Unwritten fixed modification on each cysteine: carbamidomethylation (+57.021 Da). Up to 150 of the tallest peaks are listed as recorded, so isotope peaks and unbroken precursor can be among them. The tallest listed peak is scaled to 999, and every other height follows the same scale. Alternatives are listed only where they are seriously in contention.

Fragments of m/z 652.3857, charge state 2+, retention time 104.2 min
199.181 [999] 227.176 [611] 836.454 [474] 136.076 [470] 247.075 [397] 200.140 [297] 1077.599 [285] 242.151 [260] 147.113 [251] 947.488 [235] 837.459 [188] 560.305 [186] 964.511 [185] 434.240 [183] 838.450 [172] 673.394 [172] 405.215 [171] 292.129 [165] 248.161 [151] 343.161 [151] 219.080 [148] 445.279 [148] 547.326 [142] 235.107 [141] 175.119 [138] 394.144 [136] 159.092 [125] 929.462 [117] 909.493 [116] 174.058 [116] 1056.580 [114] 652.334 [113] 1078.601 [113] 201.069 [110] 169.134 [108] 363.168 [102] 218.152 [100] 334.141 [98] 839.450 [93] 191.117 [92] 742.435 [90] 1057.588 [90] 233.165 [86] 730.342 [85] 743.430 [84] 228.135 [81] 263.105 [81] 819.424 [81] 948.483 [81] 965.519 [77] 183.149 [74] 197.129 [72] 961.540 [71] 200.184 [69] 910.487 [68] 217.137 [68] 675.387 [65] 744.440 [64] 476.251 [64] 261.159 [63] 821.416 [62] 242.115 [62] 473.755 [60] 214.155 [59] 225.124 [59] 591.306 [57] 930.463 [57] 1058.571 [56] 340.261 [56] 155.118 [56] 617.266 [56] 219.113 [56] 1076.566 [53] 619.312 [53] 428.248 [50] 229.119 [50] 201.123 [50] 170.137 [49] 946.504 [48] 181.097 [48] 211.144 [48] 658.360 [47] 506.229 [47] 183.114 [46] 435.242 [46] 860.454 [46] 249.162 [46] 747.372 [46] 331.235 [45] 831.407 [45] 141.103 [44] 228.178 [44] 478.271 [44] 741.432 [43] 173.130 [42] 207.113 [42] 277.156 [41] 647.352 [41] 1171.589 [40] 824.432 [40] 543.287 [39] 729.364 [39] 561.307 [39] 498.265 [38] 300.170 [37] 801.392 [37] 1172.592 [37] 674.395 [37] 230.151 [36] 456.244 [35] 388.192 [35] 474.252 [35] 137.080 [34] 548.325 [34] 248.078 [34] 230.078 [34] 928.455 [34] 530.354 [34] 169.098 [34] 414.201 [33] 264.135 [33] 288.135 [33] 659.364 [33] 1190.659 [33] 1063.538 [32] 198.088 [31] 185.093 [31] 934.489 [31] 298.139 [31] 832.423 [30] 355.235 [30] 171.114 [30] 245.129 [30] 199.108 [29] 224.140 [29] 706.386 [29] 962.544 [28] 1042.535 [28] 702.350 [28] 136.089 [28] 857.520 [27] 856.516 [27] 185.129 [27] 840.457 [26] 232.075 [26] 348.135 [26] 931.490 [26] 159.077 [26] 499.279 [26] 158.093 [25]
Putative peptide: LIIQYIDNLAK (prob. 99%)
Share of listed intensity explained: 50% | Protein match: N-alpha-acetyltransferase 15, NatA auxiliary subunit (A0A8R1WJQ2) | Protein positions: 345-355 | Observed mass: 1302.757 Da
Labelled peaks: a2+ at 199.181; b2+ at 227.176; y7+ at 836.454; immonium Y at 136.076; y2-H2O+ at 200.140; y9+ at 1077.599; internal IQ at 242.151; y1+ at 147.113; y8-NH3+ at 947.488; y7+ iso1 at 837.459; y5+ at 560.305; y8+ at 964.511; y6+ at 673.394; internal IQY at 405.215; internal QY at 292.129; internal IDN at 343.161; y4+ at 445.279; y9+ iso1 at 1078.601; y2+ at 218.152; internal NL at 228.135; y7-NH3+ at 819.424; y8-NH3+ iso1 at 948.483; y8+ iso1 at 965.519; a2+ iso1 at 200.184; y8-H2O++ at 473.755; internal IQ-CO at 214.155; b3+ at 340.261; y4-NH3+ at 428.248; internal ID at 229.119; y2-NH3+ at 201.123; y8-H2O+ at 946.504; internal YIDN at 506.229; internal YI-CO at 249.162; y3+ at 331.235; b2+ iso1 at 228.178; internal YI at 277.156; y5+ iso1 at 561.307; y6+ iso1 at 674.395; internal IDNL at 456.244; immonium Y iso1 at 137.080; internal DN at 230.078; internal DNLA at 414.201; internal QY-CO at 264.135; internal IIQ at 355.235; internal LA at 185.129

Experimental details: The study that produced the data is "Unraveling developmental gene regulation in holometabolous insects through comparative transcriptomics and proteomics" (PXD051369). The biological source of the sample is Bombyx mori. Sample conditions: material: whole animal; time: egg, freshly laid (white); stage: egg. enzyme=trypsin. Measured on Orbitrap Exploris 480 (HCD).